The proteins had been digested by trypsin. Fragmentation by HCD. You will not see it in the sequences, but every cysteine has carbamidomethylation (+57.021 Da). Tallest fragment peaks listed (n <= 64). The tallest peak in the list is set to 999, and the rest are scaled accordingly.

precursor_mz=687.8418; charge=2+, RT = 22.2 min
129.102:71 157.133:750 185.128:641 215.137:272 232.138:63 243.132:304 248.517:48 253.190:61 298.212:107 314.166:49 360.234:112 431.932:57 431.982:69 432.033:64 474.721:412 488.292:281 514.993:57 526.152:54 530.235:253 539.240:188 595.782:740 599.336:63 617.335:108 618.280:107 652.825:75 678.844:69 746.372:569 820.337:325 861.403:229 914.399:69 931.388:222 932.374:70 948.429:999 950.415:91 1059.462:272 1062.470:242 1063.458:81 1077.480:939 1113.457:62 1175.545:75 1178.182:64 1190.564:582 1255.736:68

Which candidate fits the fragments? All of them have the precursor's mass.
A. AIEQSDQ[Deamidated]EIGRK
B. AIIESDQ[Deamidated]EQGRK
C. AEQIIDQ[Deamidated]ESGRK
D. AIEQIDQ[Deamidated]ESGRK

It's B: AIIESDQ[Deamidated]EQGRK.

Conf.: firm, 99%
What each peak is: 948.429 -> y8, 1077.480 -> y9, 157.133 -> a2, 595.782 -> y10^2, 185.128 -> b2, 1190.564 -> y10, 746.372 -> y6, 474.721 -> y8^2, 243.132 -> internal IE, 488.292 -> y4, 215.137 -> internal IE-28, 1059.462 -> y9-18, 530.235 -> y9-18^2, 861.403 -> y7, 539.240 -> y9^2, 360.234 -> y3, 617.335 -> y5, 298.212 -> b3, 129.102 -> y1-18, 678.844 -> precursor-18^2